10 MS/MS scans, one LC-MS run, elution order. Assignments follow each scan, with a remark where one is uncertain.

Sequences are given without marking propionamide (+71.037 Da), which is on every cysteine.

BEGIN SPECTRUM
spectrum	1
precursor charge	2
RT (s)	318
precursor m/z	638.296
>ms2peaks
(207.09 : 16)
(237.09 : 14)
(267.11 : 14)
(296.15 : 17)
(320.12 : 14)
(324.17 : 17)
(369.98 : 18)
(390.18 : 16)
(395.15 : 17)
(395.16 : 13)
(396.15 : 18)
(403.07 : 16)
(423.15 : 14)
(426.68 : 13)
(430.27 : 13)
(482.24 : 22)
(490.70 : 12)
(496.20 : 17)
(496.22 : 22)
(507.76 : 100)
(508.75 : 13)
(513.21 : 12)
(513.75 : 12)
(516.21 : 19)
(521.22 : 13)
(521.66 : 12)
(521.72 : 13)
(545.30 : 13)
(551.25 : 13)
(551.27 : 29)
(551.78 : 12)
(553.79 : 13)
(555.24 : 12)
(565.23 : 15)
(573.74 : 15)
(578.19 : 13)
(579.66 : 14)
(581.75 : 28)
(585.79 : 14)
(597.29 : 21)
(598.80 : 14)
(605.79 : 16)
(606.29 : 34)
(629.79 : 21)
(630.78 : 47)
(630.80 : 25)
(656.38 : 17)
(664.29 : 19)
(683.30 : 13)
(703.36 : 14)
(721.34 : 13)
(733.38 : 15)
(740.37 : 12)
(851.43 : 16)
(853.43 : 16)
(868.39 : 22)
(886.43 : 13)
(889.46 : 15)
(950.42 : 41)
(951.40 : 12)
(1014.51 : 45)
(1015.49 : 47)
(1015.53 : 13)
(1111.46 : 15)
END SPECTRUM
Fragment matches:
m/z 507.76: y9^2
m/z 551.27: y10^2
m/z 565.23: b10^2
m/z 629.79: p-NH3^2
m/z 656.38: y6
m/z 1014.51: y9
m/z 1111.46: b10-H2O
Proposed sequence: CSPSCHSVSVK [45%] or something unlisted [55%]
Measured neutral mass: 1274.577 Da

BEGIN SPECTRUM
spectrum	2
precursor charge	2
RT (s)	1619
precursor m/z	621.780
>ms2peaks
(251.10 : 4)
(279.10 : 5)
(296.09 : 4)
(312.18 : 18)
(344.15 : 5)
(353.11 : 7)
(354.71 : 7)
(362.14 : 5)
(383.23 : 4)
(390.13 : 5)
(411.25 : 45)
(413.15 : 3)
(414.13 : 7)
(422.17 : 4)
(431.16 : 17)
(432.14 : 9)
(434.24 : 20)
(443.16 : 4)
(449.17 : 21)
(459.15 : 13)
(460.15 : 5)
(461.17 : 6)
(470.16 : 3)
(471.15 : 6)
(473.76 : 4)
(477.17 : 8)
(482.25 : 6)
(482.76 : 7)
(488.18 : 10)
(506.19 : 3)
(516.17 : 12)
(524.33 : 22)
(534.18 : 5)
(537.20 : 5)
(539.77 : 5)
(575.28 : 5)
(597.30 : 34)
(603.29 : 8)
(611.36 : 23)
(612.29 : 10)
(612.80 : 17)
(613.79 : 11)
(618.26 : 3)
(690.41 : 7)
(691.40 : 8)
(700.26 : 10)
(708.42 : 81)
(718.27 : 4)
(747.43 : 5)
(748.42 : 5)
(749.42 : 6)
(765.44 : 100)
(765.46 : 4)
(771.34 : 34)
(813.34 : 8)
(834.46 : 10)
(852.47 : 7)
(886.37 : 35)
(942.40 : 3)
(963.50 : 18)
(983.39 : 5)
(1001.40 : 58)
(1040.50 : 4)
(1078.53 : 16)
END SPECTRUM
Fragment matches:
m/z 344.15: IDD internal
m/z 434.24: y4
m/z 597.30: y5
m/z 771.34: y6
m/z 886.37: y7
m/z 983.39: y8-H2O
m/z 1001.40: y8
Proposed sequence: AGIDDCYTSAR [99%]
Mods: only the fixed ones
Protein match: Small ribosomal subunit protein uS5 (RPS2, P15880)
Protein's organism: Homo sapiens
Measured neutral mass: 1241.545 Da

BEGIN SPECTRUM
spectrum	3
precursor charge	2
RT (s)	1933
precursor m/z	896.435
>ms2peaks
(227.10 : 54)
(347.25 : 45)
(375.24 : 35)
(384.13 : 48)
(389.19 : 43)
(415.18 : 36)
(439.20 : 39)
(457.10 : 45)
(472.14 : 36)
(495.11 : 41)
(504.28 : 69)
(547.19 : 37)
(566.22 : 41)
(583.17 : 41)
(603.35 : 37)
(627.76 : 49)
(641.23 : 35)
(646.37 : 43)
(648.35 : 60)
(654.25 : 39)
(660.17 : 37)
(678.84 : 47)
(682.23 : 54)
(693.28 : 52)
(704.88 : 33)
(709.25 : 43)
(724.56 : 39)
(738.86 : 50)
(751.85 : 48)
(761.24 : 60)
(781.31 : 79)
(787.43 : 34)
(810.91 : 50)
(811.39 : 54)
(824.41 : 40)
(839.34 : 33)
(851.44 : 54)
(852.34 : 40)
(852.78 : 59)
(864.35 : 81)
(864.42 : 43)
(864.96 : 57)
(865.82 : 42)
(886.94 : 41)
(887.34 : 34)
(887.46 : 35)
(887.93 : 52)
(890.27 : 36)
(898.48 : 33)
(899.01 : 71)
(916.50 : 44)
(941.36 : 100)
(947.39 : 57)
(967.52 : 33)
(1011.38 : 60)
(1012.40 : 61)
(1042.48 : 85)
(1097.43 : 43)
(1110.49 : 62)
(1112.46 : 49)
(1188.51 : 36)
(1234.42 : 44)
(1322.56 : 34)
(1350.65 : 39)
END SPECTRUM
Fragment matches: no ion series assigned
Proposed sequence: unknown
Measured neutral mass: 1790.855 Da

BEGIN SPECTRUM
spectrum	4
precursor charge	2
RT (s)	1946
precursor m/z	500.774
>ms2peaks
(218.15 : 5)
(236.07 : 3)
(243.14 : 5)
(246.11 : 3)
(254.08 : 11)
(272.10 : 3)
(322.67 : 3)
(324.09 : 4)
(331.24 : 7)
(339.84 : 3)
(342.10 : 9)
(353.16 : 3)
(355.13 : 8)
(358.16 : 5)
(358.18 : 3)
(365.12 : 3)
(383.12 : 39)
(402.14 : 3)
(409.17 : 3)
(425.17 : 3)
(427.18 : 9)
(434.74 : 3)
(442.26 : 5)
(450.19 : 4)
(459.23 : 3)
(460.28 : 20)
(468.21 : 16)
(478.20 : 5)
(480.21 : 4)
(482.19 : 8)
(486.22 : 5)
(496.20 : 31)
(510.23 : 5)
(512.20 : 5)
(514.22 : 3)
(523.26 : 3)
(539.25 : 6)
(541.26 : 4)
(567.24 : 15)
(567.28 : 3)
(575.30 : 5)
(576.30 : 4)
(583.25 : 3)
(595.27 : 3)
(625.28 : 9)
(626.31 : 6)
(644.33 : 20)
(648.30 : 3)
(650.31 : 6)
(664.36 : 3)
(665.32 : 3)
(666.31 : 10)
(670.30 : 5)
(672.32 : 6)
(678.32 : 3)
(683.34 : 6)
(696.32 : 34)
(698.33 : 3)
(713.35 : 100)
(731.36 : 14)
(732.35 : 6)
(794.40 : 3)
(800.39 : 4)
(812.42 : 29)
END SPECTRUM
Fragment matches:
m/z 218.15: y2
m/z 322.67: y6^2
m/z 331.24: y3
m/z 358.16: DEL internal
m/z 427.18: S(-h2o)DEL internal
m/z 442.26: y4-H2O
m/z 460.28: y4
m/z 523.26: b6-H2O
m/z 541.26: b6
m/z 575.30: y5
m/z 626.31: y6-H2O
m/z 644.33: y6
m/z 670.30: b7
m/z 713.35: y7-H2O
m/z 731.36: y7
m/z 812.42: y8-H2O
Proposed sequence: GLVSS(-h2o)DELAK [85%] or something unlisted [15%]
Mods: dehydration on S5
Protein match: Spectrin alpha chain, non-erythrocytic 1 (SPTAN1, Q13813)
Protein's organism: Homo sapiens
Measured neutral mass: 999.533 Da

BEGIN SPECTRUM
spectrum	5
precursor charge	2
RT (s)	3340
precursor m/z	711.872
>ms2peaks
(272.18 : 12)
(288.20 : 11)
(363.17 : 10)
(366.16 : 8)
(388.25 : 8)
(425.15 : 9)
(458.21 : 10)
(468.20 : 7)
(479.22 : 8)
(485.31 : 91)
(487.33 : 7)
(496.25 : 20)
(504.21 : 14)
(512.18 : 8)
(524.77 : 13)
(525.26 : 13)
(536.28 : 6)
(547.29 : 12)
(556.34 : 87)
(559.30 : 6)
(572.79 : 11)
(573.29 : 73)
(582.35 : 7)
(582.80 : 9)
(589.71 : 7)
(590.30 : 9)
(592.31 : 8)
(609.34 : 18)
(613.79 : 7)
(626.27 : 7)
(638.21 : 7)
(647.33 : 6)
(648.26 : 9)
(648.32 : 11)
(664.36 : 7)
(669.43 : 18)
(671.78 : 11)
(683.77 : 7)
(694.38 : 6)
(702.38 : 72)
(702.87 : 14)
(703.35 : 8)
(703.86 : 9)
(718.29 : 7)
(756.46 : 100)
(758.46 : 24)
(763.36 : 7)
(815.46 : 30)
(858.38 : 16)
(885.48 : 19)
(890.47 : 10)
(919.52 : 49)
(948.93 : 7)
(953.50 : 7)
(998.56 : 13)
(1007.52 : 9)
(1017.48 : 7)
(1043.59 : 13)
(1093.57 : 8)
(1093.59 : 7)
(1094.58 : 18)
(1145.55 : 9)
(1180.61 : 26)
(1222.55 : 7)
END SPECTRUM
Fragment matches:
m/z 388.25: y3
m/z 425.15: SCY internal
m/z 485.31: y4
m/z 504.21: b4
m/z 512.18: SCYS internal
m/z 547.29: y9^2
m/z 556.34: y5
m/z 669.43: y6
m/z 702.87: p-H2O^2
m/z 703.35: p-NH3^2
m/z 703.86: p-NH3^2 M+1
m/z 756.46: y7
m/z 919.52: y8
m/z 1017.48: b9-H2O
m/z 1093.57: y9
m/z 1180.61: y10
Proposed sequence: ELSCYSLAPQIK [99%]
Mods: only the fixed ones
Protein match: Argininosuccinate synthase (ASS1, P00966)
Protein's organism: Homo sapiens
Measured neutral mass: 1421.729 Da

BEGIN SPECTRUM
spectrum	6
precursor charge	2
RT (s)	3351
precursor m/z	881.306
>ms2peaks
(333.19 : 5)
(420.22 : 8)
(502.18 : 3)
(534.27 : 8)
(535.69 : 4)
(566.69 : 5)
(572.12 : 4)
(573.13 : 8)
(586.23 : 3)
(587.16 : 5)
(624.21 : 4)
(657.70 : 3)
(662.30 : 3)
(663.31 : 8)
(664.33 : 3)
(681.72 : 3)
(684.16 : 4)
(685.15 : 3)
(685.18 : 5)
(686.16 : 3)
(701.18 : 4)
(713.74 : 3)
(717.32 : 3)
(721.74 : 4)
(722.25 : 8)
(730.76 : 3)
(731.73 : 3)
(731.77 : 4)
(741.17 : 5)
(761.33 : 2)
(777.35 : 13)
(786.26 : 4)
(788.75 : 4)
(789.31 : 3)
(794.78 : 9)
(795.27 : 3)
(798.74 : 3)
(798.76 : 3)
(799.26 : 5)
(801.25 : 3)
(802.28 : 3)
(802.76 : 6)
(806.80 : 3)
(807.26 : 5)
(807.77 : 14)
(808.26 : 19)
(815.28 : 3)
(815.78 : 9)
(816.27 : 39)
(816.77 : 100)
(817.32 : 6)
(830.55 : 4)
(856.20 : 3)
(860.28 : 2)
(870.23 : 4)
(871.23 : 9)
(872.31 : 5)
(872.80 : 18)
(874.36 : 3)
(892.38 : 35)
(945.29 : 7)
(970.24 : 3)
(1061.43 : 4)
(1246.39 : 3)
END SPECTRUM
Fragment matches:
m/z 333.19: y3
m/z 420.22: y4
m/z 534.27: y5
m/z 663.31: y6
m/z 721.74: y12-H2O^2
m/z 722.25: y12-NH3^2
m/z 730.76: y12^2
m/z 777.35: y7
m/z 817.32: b6
m/z 872.31: p-H2O^2
m/z 872.80: p-NH3^2
m/z 945.29: y8
m/z 1246.39: y10
Proposed sequence: WDVDDWDNENSSAR and an iron(III) ion in place of three protons (+52.911 Da), position not fixed by the fragments [90%]
Protein match: Spectrin beta chain, non-erythrocytic 1 (SPTBN1, Q01082)
Protein's organism: Homo sapiens
Measured neutral mass: 1760.597 Da

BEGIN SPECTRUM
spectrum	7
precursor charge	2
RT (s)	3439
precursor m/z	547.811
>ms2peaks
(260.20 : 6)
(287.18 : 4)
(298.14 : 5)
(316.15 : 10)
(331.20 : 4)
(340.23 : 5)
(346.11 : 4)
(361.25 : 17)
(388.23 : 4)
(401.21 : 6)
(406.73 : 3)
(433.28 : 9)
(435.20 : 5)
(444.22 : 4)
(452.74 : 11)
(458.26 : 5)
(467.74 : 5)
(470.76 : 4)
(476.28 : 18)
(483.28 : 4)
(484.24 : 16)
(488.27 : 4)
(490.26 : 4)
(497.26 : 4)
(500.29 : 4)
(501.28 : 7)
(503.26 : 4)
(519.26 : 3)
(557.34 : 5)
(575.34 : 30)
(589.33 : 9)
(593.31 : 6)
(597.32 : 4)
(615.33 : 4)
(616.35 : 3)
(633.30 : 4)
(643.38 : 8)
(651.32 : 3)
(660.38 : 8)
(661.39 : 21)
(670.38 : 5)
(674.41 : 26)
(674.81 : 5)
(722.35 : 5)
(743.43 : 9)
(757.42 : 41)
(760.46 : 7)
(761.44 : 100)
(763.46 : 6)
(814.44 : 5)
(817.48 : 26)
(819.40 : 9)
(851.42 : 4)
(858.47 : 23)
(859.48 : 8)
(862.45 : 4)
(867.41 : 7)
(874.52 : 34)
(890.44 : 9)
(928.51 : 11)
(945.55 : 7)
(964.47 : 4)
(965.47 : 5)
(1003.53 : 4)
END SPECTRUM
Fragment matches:
m/z 260.20: y2
m/z 298.14: VDT-H2O internal
m/z 316.15: VDT internal
m/z 361.25: y3
m/z 401.21: SVVD internal
m/z 458.26: y4-H2O
m/z 476.28: y4
m/z 575.34: y5
m/z 674.41: y6
m/z 743.43: y7-H2O
m/z 761.44: y7
m/z 874.52: y8
Proposed sequence: GYISVVDTLK [99%]
Mods: none
Measured neutral mass: 1093.607 Da

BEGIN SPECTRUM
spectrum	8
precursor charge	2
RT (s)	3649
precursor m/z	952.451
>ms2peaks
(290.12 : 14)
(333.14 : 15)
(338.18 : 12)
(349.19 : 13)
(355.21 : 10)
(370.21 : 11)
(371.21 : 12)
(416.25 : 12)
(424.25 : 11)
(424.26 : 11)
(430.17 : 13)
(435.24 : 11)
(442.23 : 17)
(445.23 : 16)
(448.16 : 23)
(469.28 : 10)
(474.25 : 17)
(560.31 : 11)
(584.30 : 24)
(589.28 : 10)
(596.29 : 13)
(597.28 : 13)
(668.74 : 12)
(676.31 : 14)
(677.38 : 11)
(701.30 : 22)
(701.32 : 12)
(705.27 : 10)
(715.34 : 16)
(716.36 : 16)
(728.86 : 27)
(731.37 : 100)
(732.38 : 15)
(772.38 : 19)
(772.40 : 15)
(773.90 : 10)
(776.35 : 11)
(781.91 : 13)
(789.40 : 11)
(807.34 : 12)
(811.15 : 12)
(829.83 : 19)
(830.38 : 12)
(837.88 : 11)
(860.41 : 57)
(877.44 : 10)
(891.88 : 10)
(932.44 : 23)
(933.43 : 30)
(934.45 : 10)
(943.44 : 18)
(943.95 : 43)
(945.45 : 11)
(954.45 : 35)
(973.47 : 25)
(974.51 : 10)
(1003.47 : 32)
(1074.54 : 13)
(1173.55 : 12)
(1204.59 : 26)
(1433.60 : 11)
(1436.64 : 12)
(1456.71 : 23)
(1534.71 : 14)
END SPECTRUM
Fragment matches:
m/z 333.14: a2
m/z 448.16: b3
m/z 701.30: b6
m/z 728.86: y13^2
m/z 772.38: y14^2
m/z 932.44: y7
m/z 943.44: p-H2O^2
m/z 943.95: p-NH3^2
m/z 954.45: b9-H2O
m/z 1003.47: y8
m/z 1456.71: y13
Proposed sequence: CWSPGVTVAPEM(ox)CPIR [30%] or something unlisted [70%]
Measured neutral mass: 1902.887 Da

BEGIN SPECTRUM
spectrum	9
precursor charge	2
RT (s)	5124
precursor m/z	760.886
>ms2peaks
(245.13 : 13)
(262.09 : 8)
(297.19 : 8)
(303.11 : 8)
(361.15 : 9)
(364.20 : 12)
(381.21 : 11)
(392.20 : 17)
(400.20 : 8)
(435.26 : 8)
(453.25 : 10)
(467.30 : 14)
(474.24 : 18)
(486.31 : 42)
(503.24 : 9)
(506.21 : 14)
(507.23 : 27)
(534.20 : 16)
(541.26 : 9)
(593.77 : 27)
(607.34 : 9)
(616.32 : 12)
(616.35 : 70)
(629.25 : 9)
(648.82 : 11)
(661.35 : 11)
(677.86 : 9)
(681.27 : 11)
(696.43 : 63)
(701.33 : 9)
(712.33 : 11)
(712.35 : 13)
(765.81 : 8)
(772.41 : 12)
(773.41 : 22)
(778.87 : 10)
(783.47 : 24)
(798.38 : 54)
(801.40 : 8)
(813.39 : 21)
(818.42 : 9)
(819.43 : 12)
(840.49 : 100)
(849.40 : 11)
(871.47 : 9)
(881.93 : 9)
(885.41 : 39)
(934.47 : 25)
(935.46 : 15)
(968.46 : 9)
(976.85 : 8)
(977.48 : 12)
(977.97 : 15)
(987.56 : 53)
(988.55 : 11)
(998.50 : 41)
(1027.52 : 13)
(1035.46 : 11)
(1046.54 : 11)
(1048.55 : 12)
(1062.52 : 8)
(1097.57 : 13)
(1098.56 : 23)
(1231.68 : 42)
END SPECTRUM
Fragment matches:
m/z 262.09: a2
m/z 392.20: PFF internal
m/z 486.31: y4
m/z 534.20: b4
m/z 607.34: y11-H2O^2
m/z 616.35: y11^2
m/z 681.27: b5
m/z 696.43: y6
m/z 783.47: y7
m/z 840.49: y8
m/z 987.56: y9
m/z 1035.46: b9
m/z 1231.68: y11
Proposed sequence: DCPFFGSPIPTLR [99%]
Mods: only the fixed ones
Protein match: Neurofascin (NFASC, O94856)
Protein's organism: Homo sapiens
Measured neutral mass: 1519.757 Da

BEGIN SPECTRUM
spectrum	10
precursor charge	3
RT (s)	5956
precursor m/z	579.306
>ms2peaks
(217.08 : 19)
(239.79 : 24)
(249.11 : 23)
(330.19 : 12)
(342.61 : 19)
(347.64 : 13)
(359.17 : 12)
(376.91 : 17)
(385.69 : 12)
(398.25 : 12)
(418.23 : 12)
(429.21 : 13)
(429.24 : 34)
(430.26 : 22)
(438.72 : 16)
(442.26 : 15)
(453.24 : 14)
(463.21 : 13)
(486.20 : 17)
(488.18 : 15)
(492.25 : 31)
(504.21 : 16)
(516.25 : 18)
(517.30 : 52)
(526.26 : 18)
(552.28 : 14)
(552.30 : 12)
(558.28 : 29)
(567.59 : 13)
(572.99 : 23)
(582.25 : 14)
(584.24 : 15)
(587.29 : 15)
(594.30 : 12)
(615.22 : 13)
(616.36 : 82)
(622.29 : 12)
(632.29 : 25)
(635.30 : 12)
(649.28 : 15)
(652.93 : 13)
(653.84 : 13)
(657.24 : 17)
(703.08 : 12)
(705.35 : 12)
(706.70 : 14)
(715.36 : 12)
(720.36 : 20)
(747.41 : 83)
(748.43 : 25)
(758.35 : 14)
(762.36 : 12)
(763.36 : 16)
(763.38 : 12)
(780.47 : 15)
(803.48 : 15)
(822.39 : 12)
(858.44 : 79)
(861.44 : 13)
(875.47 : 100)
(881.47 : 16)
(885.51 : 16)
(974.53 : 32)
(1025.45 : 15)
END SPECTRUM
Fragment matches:
m/z 359.17: VQM internal
m/z 418.23: y4
m/z 429.24: y8-H2O^2
m/z 517.30: y5
m/z 616.36: y6
m/z 649.28: b6
m/z 747.41: y7
m/z 762.36: b7
m/z 858.44: y8-NH3
m/z 861.44: b8
m/z 875.47: y8
m/z 974.53: y9
Proposed sequence: GFSEVELVQMVVDGVK [90%]
Mods: none
Protein match: Creatine kinase B-type (CKB, P12277)
Protein's organism: Homo sapiens
Measured neutral mass: 1734.896 Da

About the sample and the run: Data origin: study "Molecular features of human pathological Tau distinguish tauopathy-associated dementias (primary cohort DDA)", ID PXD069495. Organism: Homo sapiens. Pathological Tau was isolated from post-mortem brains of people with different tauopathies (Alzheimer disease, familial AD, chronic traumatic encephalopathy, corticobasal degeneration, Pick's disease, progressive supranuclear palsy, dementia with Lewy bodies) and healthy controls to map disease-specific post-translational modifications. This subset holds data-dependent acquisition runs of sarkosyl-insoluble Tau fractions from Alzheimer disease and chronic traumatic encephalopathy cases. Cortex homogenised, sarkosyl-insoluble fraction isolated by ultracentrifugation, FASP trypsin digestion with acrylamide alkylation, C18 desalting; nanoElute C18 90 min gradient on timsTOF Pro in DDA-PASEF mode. The sample: material: cerebral cortex; clinical group: Alzheimer disease; extract: sarkosyl-insoluble fraction. The proteins had been digested by trypsin. Instrument = timsTOF Pro.